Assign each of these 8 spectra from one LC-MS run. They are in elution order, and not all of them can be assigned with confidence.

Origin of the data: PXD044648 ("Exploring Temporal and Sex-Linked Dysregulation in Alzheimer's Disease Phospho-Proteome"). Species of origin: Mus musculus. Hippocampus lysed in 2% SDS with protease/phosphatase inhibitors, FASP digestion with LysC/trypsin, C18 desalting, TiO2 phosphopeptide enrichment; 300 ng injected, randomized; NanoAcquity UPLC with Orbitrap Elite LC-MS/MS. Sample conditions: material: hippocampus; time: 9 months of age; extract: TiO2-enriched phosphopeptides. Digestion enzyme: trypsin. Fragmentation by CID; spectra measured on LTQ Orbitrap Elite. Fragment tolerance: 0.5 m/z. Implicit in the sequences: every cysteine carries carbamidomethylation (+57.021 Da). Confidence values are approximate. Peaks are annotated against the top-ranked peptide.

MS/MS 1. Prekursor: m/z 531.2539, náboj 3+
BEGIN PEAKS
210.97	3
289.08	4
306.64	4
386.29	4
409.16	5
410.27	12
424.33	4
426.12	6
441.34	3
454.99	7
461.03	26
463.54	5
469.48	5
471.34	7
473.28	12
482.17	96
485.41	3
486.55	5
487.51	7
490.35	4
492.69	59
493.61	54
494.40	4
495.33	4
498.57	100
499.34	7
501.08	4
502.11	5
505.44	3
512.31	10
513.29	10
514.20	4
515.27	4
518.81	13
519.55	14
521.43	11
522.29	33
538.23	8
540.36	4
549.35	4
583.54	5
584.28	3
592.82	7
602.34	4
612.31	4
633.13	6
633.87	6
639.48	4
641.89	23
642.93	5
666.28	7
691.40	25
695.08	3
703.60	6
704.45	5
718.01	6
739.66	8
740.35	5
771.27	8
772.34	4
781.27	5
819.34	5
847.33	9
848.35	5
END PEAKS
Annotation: y5 = 639.48, y11++ = 641.89, y12++ = 691.40, p-H3PO4+++ = 498.57
Candidates:
1. LPVSSS[+79.9663]TSNLHVDR, 30%
2. LPVSS[+79.9663]STSNLHVDR, 30%
3. LPVSSSTS[+79.9663]NLHVDR, 20%
4. LPVS[+79.9663]SSTSNLHVDR, 10%
Too few site-determining ions to place the modification firmly.
Measured neutral mass: 1590.740 Da

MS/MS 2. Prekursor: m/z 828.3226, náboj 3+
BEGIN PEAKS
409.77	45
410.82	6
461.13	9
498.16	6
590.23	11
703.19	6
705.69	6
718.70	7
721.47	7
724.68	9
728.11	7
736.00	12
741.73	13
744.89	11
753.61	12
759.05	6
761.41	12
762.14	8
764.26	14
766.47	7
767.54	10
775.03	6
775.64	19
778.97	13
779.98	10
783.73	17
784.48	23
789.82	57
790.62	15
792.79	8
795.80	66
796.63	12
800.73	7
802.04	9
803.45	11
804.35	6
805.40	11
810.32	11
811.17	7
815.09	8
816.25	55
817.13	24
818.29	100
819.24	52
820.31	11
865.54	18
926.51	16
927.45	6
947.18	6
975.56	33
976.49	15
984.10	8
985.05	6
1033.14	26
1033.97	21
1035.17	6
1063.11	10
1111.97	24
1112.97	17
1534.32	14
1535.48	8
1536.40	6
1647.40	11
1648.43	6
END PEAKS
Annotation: y4 = 461.13, y5 = 590.23, y6 = 721.47, y7 = 818.29, y7++ = 409.77, y12++ = 764.26, y14++ = 865.54, y16++ = 975.56, y17++ = 1033.14, y19++ = 1111.97, y19+++ = 741.73, y6-H2O = 703.19, y14-H3PO4++ = 816.25, y16-H3PO4++ = 926.51, y17-H3PO4++ = 984.10, y19-H3PO4++ = 1063.11, b13-H3PO4++ = 728.11, b14-H3PO4++ = 784.48, p-H3PO4+++ = 795.80, y7 isotope = 819.24
Candidates:
1. EMGTDGYSDS[+79.9663]EHYLPMEGQTR, 60%
2. EMGTDGYS[+79.9663]DSEHYLPMEGQTR, 35%
Too few site-determining ions to place the modification firmly.
Measured neutral mass: 2481.946 Da

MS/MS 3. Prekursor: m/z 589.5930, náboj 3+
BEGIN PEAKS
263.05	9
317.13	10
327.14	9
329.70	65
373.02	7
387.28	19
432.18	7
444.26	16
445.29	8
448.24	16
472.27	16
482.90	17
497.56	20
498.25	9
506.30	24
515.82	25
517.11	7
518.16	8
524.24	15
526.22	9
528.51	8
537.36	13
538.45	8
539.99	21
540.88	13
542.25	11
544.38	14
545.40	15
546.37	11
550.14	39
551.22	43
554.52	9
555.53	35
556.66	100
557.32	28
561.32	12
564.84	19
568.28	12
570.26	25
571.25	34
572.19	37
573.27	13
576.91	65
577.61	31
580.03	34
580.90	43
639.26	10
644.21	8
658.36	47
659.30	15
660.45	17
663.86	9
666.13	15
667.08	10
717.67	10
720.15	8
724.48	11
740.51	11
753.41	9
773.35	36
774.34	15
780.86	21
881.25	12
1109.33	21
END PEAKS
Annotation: y4 = 448.24, y5 = 561.32, y6 = 658.36, y6++ = 329.70, y7 = 773.35, y7++ = 387.28, y9++ = 472.27, y10++ = 515.82, y11++ = 551.22, y14++ = 663.86, b7 = 666.13, b10 = 881.25, b12 = 1109.33, b12++ = 555.53, b14++ = 660.45, b15++ = 717.67, b7-H3PO4 = 568.28, b8-H3PO4 = 639.26, b8-NH3 = 720.15, b10-H2O++ = 432.18, b12-H3PO4++ = 506.30, p-H3PO4+++ = 556.66, y6 isotope = 659.30, y7 isotope = 774.34
Candidates:
1. DSAS[+79.9663]PGAASGLDPLDSAR, 80%
2. DS[+79.9663]ASPGAASGLDPLDSAR, 20%
Too few site-determining ions to place the modification firmly.
Measured neutral mass: 1765.757 Da

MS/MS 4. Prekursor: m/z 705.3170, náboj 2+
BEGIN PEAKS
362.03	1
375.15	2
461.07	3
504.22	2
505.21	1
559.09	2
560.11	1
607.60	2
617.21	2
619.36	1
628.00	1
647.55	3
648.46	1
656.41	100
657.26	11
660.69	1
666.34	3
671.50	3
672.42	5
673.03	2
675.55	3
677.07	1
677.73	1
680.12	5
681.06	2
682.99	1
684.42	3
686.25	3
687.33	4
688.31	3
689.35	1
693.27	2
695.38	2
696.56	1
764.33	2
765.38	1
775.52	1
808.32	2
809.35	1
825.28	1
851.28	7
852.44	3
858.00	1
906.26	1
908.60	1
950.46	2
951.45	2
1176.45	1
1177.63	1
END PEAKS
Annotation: y4 = 504.22, y7 = 851.28, b4 = 559.09, b3-H3PO4 = 362.03, b4-H3PO4 = 461.07, b7-H3PO4 = 808.32, p-H3PO4++ = 656.41, y4 isotope = 505.21, b7-H3PO4 isotope = 809.35, y7 isotope = 852.44
Candidates:
1. YS[+79.9663]EVSFLELDK, 99%
Modifications: phosphorylation on S2; Measured neutral mass: 1408.619 Da

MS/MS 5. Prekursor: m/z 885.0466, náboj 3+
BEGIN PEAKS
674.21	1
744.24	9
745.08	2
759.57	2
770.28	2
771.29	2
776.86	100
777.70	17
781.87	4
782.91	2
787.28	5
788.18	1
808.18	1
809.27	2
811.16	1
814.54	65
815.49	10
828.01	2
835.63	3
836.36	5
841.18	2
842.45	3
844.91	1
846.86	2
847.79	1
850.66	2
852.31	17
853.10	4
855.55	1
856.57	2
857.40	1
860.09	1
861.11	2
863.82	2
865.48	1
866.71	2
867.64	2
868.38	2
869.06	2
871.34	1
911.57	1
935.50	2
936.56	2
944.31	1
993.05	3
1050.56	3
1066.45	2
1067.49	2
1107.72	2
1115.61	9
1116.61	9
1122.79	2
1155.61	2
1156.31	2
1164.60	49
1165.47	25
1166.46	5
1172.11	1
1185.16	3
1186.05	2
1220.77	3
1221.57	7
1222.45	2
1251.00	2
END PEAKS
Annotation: y14++ = 787.28, y16++ = 935.50, y17++ = 993.05, y18++ = 1050.56, y20++ = 1164.60, y20+++ = 776.86, y21+++ = 814.54, y20-H3PO4++ = 1115.61, b21-H3PO4++ = 1185.16, y20-H3PO4+++ or y19+++ = 744.24
Candidates:
1. LVLPMDDS[+79.9663]EPALNSLDDTRHS[+79.9663]PA, 75%
2. LVLPMDDSEPALNS[+79.9663]LDDTRHS[+79.9663]PA, 10%
3. LVLPMDDS[+79.9663]EPALNSLDDT[+79.9663]RHSPA, 5%
4. LVLPMDDS[+79.9663]EPALNS[+79.9663]LDDTRHSPA, 5%
Too few site-determining ions to place the modification firmly.
Measured neutral mass: 2652.118 Da

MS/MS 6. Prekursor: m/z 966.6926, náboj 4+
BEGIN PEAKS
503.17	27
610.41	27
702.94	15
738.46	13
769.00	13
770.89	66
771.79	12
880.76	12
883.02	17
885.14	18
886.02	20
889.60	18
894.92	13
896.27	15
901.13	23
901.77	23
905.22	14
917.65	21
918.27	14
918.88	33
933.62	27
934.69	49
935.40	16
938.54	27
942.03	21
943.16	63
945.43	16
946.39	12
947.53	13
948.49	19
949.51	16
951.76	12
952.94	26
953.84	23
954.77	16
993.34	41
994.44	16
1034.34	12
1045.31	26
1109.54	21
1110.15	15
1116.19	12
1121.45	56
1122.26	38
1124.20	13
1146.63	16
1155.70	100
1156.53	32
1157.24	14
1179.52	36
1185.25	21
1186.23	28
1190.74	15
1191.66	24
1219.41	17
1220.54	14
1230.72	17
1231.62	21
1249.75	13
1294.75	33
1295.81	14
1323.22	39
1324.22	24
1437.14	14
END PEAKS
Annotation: y7 = 896.27, y8 = 993.34, y10 = 1219.41, y12++ = 702.94, y21++ = 1155.70, y21+++ = 770.89, y23++ = 1249.75, b4 = 503.17, b23++ = 1230.72, b24++ = 1294.75, b25++ = 1323.22, y22-H3PO4++ = 1157.24, b22-H2O++ = 1186.23, y13++ or y20+++ = 738.46, b8 or b17++ = 905.22, y10-H3PO4 or y31+++ = 1121.45, y8 isotope = 994.44, y10 isotope = 1220.54
Candidates:
1. YEPIPFSASMNESTPTGITDHIAQGPEPNLEES[+79.9663]PK, 90%
Modifications: phosphorylation on S33; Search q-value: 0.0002; Measured neutral mass: 3862.741 Da

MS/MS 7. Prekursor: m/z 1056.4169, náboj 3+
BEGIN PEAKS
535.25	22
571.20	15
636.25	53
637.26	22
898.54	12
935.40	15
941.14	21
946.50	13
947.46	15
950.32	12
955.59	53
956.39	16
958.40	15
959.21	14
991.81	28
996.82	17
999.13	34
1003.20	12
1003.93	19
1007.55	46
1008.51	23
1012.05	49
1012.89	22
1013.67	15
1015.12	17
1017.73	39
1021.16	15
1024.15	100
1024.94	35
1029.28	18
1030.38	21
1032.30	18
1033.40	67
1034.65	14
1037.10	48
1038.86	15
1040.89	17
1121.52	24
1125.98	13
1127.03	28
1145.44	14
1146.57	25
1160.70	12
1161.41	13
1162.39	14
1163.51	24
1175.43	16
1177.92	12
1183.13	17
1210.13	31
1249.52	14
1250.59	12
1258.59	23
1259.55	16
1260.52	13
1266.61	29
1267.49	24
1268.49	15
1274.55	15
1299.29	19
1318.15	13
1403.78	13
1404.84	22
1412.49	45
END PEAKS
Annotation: y5 = 535.25, y6 = 636.25, y9 = 935.40, y11 = 1121.52, y17++ = 955.59, y18++ = 1012.05, y21++ = 1183.13, y23++ = 1299.29, y25++ = 1412.49, b5 = 571.20, b10 = 1145.44, b11 = 1258.59, b21++ = 1210.13, b22++ = 1266.61, b17-H2O++ = 1015.12, b26-H3PO4++ = 1404.84, y6 isotope = 637.26, b11 isotope = 1259.55
Candidates:
1. MNVPETMNEVLDM[+15.9949]S[+79.9663]DDEGEDAITGDTDK, 60%
2. MNVPETM[+15.9949]NEVLDMS[+79.9663]DDEGEDAITGDTDK, 25%
3. M[+15.9949]NVPETMNEVLDMS[+79.9663]DDEGEDAITGDTDK, 5%
Too few site-determining ions to place the modification firmly.
Measured neutral mass: 3166.229 Da

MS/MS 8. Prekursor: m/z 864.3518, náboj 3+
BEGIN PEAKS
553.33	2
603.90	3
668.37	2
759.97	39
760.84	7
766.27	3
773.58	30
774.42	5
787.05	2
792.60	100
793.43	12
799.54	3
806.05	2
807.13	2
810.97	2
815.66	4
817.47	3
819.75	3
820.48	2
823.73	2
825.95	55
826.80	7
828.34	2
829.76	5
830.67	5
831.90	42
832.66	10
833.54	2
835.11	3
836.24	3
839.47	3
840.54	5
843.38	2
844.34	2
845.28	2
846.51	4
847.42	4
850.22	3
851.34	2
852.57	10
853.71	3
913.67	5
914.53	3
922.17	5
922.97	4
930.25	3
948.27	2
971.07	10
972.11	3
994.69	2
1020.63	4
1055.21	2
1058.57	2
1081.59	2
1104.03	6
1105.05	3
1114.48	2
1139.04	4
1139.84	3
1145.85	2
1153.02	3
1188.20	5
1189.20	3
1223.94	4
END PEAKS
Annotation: y12++ = 773.58, y15++ = 971.07, y17++ = 1104.03, y19+++ = 792.60, y20+++ = 825.95, b7 = 766.27, b6-H3PO4 = 553.33, b7-H3PO4 = 668.37, b9-H3PO4 = 948.27, y18+++ or y19-H3PO4+++ = 759.97, p-H3PO4+++ = 831.90
Candidates:
1. DTPAS[+79.9663]VDS[+79.9663]IPLEWDHDYDLSR, 85%
2. DT[+79.9663]PASVDS[+79.9663]IPLEWDHDYDLSR, 10%
Too few site-determining ions to place the modification firmly.
Modifications: phosphorylation on S5 and phosphorylation on S8; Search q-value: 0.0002; Measured neutral mass: 2590.034 Da